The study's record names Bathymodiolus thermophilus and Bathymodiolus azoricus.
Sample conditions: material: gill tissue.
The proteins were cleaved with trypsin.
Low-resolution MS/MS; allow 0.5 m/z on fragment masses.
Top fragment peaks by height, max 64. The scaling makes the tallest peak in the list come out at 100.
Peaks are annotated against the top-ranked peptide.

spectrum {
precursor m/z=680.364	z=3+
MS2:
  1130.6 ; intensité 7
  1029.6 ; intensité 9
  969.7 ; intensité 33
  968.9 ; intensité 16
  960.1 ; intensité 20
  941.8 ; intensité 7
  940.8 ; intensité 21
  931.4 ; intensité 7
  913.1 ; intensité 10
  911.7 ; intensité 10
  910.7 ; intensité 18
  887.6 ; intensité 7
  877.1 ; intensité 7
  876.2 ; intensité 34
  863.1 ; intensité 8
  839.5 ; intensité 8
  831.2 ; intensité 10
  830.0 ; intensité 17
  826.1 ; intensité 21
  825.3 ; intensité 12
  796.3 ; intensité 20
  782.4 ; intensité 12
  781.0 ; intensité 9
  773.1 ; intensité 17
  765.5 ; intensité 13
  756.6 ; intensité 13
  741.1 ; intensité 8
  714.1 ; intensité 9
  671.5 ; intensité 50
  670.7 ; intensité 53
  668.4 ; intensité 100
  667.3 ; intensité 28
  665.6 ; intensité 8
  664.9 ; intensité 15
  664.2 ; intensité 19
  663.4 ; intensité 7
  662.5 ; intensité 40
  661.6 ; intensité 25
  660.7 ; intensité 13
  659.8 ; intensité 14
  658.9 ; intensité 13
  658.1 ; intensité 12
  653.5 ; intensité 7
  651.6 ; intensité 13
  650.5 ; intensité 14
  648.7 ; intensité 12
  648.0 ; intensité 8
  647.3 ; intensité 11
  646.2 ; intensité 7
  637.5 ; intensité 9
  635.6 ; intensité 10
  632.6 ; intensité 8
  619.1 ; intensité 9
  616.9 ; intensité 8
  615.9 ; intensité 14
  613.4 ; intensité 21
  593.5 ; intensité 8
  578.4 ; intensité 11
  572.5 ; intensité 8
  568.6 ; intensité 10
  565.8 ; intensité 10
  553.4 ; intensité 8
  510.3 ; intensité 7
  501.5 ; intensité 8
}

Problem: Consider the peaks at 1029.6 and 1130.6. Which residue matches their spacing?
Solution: Between the peaks lies a gap of 101.0, matching threonine (T), for which the residue mass is 101.0.

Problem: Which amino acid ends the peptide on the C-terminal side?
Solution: The residue is arginine (R).

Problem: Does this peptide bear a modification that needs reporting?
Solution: None to report.

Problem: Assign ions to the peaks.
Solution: 510.3 y(4), 565.8 b(11)(2+), 668.4 y(6), 765.5 b(15)(2+), 796.3 y(7), 887.6 b(8), 969.7 y(18)(2+), 1029.6 b(10), 1130.6 b(11)

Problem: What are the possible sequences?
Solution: TTTKDIINAATIQGTFSTR
Confidence: 99%
Also possible: none

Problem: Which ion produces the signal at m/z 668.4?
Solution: The signal at m/z 668.4 corresponds to y(6), namely the last 6 residues (GTFSTR), charge 1+.

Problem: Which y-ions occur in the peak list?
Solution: y4, y6, y7 and y18.

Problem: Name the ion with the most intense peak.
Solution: Ion: y(6). m/z: 668.4. Corresponds to the last 6 residues (GTFSTR), charge 1+.

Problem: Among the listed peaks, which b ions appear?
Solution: b8, b10, b11 and b15.